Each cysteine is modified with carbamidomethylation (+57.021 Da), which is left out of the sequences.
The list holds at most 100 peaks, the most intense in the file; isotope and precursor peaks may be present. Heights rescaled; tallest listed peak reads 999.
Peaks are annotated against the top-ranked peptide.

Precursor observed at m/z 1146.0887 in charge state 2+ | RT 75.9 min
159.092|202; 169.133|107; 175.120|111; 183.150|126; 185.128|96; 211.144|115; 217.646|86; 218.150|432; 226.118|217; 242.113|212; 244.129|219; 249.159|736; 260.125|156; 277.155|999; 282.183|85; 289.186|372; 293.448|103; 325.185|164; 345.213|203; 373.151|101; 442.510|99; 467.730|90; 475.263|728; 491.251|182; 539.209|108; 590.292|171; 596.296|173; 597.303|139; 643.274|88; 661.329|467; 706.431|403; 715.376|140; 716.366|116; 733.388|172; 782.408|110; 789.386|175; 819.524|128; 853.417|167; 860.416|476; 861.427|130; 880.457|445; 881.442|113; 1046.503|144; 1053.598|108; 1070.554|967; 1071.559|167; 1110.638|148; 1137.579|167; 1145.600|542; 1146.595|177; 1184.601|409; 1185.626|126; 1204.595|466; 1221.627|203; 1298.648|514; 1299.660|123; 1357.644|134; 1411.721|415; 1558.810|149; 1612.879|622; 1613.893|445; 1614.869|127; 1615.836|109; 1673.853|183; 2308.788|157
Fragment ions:
mz,ion
218.150,y2 +AK
289.186,y3 +A
475.263,y4 +W
590.292,y5 +D
661.329,y6 +A
789.386,y7 +Q
860.416,y8 +A
1070.554,y10 +PL
1184.601,y11 +N
1298.648,y12 +N
1411.721,y13 +I
1558.810,y14 +F
277.155,b2 +LY
491.251,b4 +VD
733.388,b6 +KN
880.457,b7 +F
1221.627,b10 +INN
715.376,b6-H2O
716.366,b6-NH3
1204.595,b10-NH3
249.159,a2
1137.579,parent-NH3^2+
183.150,internal PL-CO
185.128,internal LA
211.144,internal PL
244.129,internal DK
282.183,internal PLA
325.185,internal NPL
373.151,internal ADW
159.092,imm. W
861.427,y8 iso1
1071.559,y10 iso1
1299.660,y12 iso1
Suggested sequence: LYVDKNFINNPLAQADWAAK (confidence 99%)
Modifications: none; Molecular formula: C106H159N27O30; Mass error: -5.1 ppm; Bond coverage: 14 of 19; Protein: Myosin-9 (MYH9, P35579); Residues: 10-29; Taxon: Homo sapiens; Precursor neutral mass: 2290.163 Da; Residues whose order the peaks leave open: L1-Y2, V3-D4, K5-N6, P11-L12, A19-K20

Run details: Origin (species): Homo sapiens. Sample conditions: clinical group: rheumatoid arthritis; material: CD14+ monocytes; treatment: tocilizumab; time: 4 months; method: LC-MS/MS Q Exactive. Fragmentation type: HCD.